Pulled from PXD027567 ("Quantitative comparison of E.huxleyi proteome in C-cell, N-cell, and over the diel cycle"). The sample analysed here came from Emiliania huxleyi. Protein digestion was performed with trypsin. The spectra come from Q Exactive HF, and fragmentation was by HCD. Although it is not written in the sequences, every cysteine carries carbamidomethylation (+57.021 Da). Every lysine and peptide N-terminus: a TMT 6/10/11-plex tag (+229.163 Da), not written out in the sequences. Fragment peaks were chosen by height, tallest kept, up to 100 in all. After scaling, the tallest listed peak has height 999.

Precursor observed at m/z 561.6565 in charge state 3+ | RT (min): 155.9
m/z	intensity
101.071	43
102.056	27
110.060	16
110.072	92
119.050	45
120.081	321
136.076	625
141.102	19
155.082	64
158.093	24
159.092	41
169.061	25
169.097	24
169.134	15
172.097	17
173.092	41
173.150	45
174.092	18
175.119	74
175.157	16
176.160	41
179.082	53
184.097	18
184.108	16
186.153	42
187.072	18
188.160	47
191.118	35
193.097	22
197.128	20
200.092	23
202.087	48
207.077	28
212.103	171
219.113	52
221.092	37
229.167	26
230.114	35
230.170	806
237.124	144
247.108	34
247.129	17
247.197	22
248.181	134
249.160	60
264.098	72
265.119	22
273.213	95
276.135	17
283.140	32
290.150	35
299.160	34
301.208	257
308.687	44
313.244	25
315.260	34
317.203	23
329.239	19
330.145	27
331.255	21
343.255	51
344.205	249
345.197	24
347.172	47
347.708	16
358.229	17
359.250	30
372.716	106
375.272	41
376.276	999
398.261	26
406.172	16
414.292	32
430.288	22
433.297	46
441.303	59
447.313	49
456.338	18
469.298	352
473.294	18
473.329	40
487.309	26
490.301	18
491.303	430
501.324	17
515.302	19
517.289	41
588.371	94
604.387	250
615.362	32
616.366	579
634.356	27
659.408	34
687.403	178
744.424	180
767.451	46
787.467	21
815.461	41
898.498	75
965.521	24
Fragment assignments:
* 120.081 = imm F
* 136.076 = imm Y
* 141.102 = internal-PA-CO
* 155.082 = internal-AT-H2O
* 169.097 = internal-PA
* 173.092 = internal-AT
* 191.118 = internal-AF-CO
* 212.103 = internal-GAT-H2O
* 219.113 = internal-AF
* 230.114 = internal-GAT
* 230.170 = whole tag
* 237.124 = internal-TY-CO
* 247.108 = internal-TY-H2O
* 265.119 = internal-TY
* 273.213 = a1
* 276.135 = internal-FAG
* 290.150 = internal-AFA
* 301.208 = b1
* 347.172 = internal-AFAG
* 359.250 = y1-NH3
* 376.276 = y1
* 398.261 = b2
* 441.303 = a3
* 469.298 = b3
* 473.294 = y2-H2O
* 491.303 = y2
* 588.371 = a4
* 604.387 = y3
* 616.366 = b4
* 659.408 = a5
* 687.403 = b5
* 744.424 = b6
* 767.451 = y4
* 787.467 = a7
* 815.461 = b7
* 898.498 = b8-H2O
Top candidate: APAFAGATYLDK (very strong)
Molecular formula: C73[13C]8H125N15[15N]2O21
Explained intensity: 72%
Cleavages seen: 11 of 11
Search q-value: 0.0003
Observed mass: 1681.948 Da